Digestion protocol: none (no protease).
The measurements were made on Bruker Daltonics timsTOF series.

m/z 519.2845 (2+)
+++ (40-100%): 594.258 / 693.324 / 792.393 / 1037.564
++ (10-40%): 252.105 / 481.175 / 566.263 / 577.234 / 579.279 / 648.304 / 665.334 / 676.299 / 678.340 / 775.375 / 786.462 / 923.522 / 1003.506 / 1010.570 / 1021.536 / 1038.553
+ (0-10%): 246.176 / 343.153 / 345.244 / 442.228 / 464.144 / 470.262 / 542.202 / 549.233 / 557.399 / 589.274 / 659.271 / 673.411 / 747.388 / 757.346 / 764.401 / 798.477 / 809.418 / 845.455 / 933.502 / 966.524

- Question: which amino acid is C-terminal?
  V, valine.

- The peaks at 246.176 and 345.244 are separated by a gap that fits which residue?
  The gap amounts to 99.068; the matching residue is valine (V) at residue mass 99.068.

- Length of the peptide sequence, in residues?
  Residues: 9.

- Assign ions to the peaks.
  246.176 = y2 | 252.105 = b2 | 343.153 = int. NDL | 345.244 = y3 | 442.228 = int. NDLV | 464.144 = b4-17 | 481.175 = b4 | 557.399 = y5 | 566.263 = a5 | 577.234 = b5-17 | 594.258 = b5 | 665.334 = a6 | 676.299 = b6-17 | 693.324 = b6 | 764.401 = a7 | 775.375 = b7-17 | 786.462 = y7 | 792.393 = b7 | 923.522 = y8 | 1037.564 = parent | 1038.553 = parent isotope

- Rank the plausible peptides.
  #1 NHNDLVVKV (99%)

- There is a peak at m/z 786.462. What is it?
  m/z 786.462 is labelled y7, which refers to the last 7 residues (NDLVVKV), charge 1+.